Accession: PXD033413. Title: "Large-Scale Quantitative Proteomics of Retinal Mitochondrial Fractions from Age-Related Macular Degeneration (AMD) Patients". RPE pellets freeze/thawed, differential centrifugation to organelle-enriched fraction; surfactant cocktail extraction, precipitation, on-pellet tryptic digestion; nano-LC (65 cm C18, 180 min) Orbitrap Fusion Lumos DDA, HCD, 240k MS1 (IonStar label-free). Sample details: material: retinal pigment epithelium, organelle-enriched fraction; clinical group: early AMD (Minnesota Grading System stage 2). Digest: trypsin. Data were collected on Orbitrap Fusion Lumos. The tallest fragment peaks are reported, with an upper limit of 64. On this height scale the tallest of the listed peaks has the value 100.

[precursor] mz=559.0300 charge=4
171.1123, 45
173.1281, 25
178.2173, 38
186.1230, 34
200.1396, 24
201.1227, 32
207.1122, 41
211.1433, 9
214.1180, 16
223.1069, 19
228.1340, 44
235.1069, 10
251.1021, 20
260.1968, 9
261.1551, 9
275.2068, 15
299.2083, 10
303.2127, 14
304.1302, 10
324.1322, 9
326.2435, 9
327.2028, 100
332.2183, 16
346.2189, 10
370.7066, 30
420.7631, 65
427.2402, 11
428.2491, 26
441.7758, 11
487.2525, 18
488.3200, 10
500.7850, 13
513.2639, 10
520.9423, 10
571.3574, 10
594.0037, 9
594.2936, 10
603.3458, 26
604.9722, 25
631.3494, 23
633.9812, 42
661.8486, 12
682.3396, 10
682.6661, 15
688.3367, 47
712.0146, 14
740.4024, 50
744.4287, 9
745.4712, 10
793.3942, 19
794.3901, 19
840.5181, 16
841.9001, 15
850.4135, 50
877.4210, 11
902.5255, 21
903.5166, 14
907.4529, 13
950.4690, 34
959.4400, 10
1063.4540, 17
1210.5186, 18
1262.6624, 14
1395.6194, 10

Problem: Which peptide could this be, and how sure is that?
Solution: VAYSLNGHEFDFIHDVNKK - confident, 99%

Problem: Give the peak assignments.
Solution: 275.2068 is y2, 488.3200 is y4, 603.3458 is y5, 740.4024 is y6, 370.7066 is y6++, 500.7850 is y8++, 1262.6624 is y10, 793.3942 is y13++, 850.4135 is y14++, 604.9722 is y15+++, 950.4690 is y16++, 633.9812 is y16+++, 688.3367 is y17+++, 712.0146 is y18+++, 171.1123 is b2, 841.9001 is y14-NH3++, 324.1322 is internal GHE

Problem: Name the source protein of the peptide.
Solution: Lactadherin (MFGE8, Q08431), residues 160 to 178.

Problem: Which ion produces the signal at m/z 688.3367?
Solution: m/z 688.3367 is assigned as y17+++, that is, the last 17 residues (YSLNGHEFDFIHDVNKK), charge 3+.

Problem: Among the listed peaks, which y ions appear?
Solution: y2, y4, y5, y6, y8, y10, y13, y14, y15, y16, y17 and y18.

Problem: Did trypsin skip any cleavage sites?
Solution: Number missed: 1, directly after K18.